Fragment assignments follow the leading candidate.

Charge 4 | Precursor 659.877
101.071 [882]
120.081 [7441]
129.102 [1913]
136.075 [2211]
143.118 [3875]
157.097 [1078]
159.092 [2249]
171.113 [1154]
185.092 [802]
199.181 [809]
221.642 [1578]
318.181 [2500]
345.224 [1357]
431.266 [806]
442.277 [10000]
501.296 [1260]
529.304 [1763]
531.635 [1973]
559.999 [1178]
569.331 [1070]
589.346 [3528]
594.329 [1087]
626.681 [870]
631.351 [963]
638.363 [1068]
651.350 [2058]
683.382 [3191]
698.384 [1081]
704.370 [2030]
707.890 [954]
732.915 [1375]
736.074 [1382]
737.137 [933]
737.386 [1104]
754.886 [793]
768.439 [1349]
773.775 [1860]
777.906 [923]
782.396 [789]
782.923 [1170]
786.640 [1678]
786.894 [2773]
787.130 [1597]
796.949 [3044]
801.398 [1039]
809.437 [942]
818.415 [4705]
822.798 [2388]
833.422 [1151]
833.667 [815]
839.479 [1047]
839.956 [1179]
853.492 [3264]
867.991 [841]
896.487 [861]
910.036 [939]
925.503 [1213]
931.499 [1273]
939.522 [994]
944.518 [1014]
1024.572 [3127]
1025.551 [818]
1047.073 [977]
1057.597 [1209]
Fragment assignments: 345.224 y(3) | 442.277 y(4) | 221.642 y(4)²⁺ | 589.346 y(5) | 704.370 y(6) | 818.415 y(7) | 931.499 y(8) | 839.479 y(14)²⁺ | 867.991 y(15)²⁺ | 925.503 y(16)²⁺ | 1047.073 y(18)²⁺ | 698.384 y(18)³⁺ | 736.074 y(19)³⁺ | 773.775 y(20)³⁺ | 822.798 y(21)³⁺ | 171.113 b(2) | 318.181 b(3) | 431.266 b(4) | 732.915 b(13)²⁺ | 796.949 b(14)²⁺ | 531.635 b(14)³⁺ | 853.492 b(15)²⁺ | 569.331 b(15)³⁺ | 910.036 b(16)²⁺ | 1024.572 b(18)²⁺ | 683.382 b(18)³⁺ | 801.398 y(7)-NH3 | 143.118 a(2) | 101.071 immonium Q | 120.081 immonium F
Likeliest peptide: GLFLIDKDGIVRHQLINDFPLGR [90%]
Formula: C121H194N34O32
Calculated monoisotopic mass: 2635.4598 Da
Matched intensity: 63%
Bond coverage: 15 of 22
Organism: Akkermansia muciniphila
Neutral mass: 2635.479 Da

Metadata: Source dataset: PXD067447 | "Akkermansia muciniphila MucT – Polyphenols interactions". Taxon: Akkermansia muciniphila ATCC BAA-835. Recorded for this sample: strain: MucT (ATCC BAA-835); material: cells; medium: basal medium; treatment: vehicle control; time: 12 h. Enzymatic digestion was performed using trypsin. Data were collected with HCD fragmentation on Orbitrap Exploris 480.